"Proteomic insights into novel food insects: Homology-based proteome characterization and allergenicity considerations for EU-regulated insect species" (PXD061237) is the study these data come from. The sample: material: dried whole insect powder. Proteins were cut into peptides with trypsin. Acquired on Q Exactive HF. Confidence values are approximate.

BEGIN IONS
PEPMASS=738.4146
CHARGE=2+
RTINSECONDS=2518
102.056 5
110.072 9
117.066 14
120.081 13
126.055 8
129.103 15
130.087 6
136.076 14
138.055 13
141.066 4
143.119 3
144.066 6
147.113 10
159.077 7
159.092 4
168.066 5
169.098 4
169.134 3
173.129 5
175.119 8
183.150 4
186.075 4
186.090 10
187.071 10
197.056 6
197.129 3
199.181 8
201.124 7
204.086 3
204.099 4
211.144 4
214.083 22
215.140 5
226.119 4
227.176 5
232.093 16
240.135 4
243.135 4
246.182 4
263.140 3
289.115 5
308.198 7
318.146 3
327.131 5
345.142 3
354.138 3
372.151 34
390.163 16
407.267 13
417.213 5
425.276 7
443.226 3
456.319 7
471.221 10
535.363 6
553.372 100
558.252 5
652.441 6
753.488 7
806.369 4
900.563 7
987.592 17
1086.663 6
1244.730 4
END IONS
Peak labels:
y1 147.113
y2 246.182
y4 456.319
y5 553.372
y6 652.441
y7 753.488
y8 900.563
y9 987.592
y10 1086.663
y12 1244.730
b2 232.093
b3 289.115
b4 390.163
y1-H2O 129.103
y1-NH3 130.087
b2-H2O 214.083
b4-H2O 372.151
b5-H2O 471.221
b6-H2O 558.252
b8-H2O 806.369
a1 117.066
a2 204.099
internal GT-H2O 141.066
internal GT 159.077
internal VP-CO 169.134
internal TV-CO 173.129
internal PL-CO 183.150
internal VP 197.129
internal TV 201.124
internal PL 211.144
internal PPL 308.198
internal VPPL 407.267
imm(F) 120.081
Candidate: [+57.0215]-SSGTVSFTVPPLVK (confidence 70%)
Precursor neutral mass: 1474.815 Da